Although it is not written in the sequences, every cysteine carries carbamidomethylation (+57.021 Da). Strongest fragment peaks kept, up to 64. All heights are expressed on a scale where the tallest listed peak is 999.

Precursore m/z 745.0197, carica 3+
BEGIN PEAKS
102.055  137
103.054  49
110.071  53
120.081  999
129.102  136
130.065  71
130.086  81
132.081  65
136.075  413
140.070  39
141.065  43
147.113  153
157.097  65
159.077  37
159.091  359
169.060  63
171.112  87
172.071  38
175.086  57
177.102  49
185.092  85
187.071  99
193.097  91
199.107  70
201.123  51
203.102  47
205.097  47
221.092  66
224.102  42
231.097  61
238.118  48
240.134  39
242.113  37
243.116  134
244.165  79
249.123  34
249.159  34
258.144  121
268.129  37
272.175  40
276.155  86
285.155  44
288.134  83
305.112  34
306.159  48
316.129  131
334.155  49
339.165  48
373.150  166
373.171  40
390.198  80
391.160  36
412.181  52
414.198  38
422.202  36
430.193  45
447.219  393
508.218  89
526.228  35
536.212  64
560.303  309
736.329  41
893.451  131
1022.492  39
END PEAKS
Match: EGFGYLSPTGTTEFWLGNEK
How sure: strong, 90%
Calculated mass: 2232.0375 Da
Matched intensity: 80%
Bonds covered: 9 of 19
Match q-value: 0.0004
Protein: Fibrinogen gamma chain (FGG, F6W2Y1)
Location: 246-265
Taxon: Equus caballus
Order not fixed by the main ion series: E1-G2, F3-G4, Y5-T12, F14-W15
Peak identities:
mz,ion
102.06,a1
120.08,imm(F)
129.10,y1-18
130.09,y1-17
136.08,imm(Y)
147.11,y1
157.10,int(SP-28)
159.08,a2
159.09,imm(W)
169.06,b2-18
171.11,int(LG)
172.07,int(GN)
177.10,int(GF-28)
185.09,int(SP)
187.07,b2
193.10,int(GY-28)
199.11,int(PT)
201.12,int(LS)
203.10,int(TT)
205.10,int(GF)
221.09,int(GY)
231.10,int(TE)
258.14,y2-18
276.16,y2
285.16,int(LGN)
306.16,int(FW-28)
316.13,b3-18
334.16,int(FW)
373.15,b4-18
373.17,y3-17
390.20,y3
391.16,b4
414.20,int(LGNE)
430.19,y4-17
447.22,y4
536.21,b5-18
560.30,y5
736.33,b7-18
893.45,y7
1022.49,y8

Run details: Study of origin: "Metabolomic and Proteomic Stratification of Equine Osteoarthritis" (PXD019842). Taxonomy: Equus caballus. Sample conditions: material: synovial fluid; extract: ProteoMiner depleted. The proteins were cleaved with trypsin. The peptides were measured on Q Exactive.